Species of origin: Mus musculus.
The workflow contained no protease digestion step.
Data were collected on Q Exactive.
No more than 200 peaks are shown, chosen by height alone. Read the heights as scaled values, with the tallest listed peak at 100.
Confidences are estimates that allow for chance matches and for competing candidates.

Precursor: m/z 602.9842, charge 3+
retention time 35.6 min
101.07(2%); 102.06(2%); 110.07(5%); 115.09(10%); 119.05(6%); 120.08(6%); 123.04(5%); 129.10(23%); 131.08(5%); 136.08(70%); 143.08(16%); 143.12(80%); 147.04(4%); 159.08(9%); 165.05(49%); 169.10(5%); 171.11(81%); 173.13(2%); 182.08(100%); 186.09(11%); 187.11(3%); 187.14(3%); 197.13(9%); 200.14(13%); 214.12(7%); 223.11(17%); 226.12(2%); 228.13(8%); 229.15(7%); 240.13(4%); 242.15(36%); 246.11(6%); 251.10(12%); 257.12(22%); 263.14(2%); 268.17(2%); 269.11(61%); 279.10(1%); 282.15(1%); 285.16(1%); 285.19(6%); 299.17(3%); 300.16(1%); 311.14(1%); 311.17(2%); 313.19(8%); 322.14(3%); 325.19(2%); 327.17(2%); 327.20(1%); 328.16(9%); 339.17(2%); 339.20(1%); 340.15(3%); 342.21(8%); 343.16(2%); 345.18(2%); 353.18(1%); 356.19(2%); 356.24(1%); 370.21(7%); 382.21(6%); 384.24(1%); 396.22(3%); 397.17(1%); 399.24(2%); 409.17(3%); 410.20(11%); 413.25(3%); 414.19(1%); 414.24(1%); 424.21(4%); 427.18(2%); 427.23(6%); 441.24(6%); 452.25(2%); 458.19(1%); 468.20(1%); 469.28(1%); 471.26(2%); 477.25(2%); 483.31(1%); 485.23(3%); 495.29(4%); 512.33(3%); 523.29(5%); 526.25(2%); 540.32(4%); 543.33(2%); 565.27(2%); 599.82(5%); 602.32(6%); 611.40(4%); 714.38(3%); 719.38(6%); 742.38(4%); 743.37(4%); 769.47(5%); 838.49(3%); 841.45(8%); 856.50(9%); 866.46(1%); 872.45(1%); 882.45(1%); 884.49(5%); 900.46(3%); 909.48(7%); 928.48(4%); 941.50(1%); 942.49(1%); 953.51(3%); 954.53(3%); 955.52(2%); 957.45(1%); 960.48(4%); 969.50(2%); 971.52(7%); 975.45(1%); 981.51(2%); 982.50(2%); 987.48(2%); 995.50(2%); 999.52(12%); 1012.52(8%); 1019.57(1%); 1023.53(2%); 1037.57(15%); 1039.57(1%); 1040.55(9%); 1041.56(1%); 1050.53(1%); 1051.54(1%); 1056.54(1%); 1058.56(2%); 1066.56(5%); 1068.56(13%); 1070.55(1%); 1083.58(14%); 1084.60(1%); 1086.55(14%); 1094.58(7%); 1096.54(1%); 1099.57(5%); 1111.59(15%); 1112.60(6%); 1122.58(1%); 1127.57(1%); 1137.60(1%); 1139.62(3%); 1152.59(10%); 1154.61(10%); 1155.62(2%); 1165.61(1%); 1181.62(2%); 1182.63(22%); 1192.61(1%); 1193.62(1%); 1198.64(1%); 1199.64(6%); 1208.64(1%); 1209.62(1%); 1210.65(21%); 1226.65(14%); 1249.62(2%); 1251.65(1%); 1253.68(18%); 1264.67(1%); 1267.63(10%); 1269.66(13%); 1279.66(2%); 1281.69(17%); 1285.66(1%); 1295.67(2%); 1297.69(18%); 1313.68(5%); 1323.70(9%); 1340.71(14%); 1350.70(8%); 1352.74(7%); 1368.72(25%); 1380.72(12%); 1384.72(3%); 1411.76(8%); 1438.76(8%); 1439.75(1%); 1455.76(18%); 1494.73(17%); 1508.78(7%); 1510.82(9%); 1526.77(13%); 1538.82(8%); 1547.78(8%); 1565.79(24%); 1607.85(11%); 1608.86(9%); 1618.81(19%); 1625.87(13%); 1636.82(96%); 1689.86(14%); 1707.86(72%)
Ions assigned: y1 = 182.08; y15 = 1636.82; b2 = 171.11; a2 = 143.12; y16 = 1707.86; imm Y = 136.08; y2 = 269.11; b3 = 242.15; y14 = 1565.79; int. AAN = 257.12; b11 = 1182.63; y15-H2O = 1618.81; b12 = 1281.69; int. AA = 143.08; y9 = 1037.57; y16-H2O = 1689.86; int. NI-CO = 200.14; b16 = 1625.87; y12 = 1380.72; y2-H2O = 251.10; b5-NH3 = 410.20; int. AN = 186.09; b16-H2O = 1607.85; y10 = 1152.59; y11 = 1267.63; int. AA-CO = 115.09; int. SA = 159.08; a15 = 1510.82; b16-H2O isotope = 1608.86; int. AAAN = 328.16; y14-H2O = 1547.78; b15 = 1538.82; int. NI = 228.13; b4 = 313.19; int. AAA = 214.12; int. AANI = 370.21; y8 = 909.48; b5 = 427.23; a4 = 285.19; int. SAS = 246.11; int. VS-H2O = 169.10; b6-NH3 = 523.29; int. SA-CO = 131.08; b6 = 540.32; y4-H2O = 409.17; y3 = 340.15; int. VS = 187.11; int. ANI = 299.17; y3-H2O = 322.14; int. KRQV = 512.33; int. VSAS = 345.18; int. NID = 343.16; y5 = 526.25; y11-H2O = 1249.62; y4 = 427.18; a5 = 399.24; int. NIDD = 458.19; int. ANID = 414.19; int. QVV = 327.20; y9-H2O = 1019.57; int. RQV = 384.24
Assignment: VAAANIDDKRQVVSASY, high
Calculated monoisotopic mass: 1805.9272 Da
Explained intensity: 59%
Bonds covered: 15 of 16
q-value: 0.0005
Source protein: PDZ and LIM domain protein 3 (Pdlim3, O70209)
Protein's organism: Mus musculus
Precursor neutral mass: 1805.931 Da
Residues the ladder does not order: R10-Q11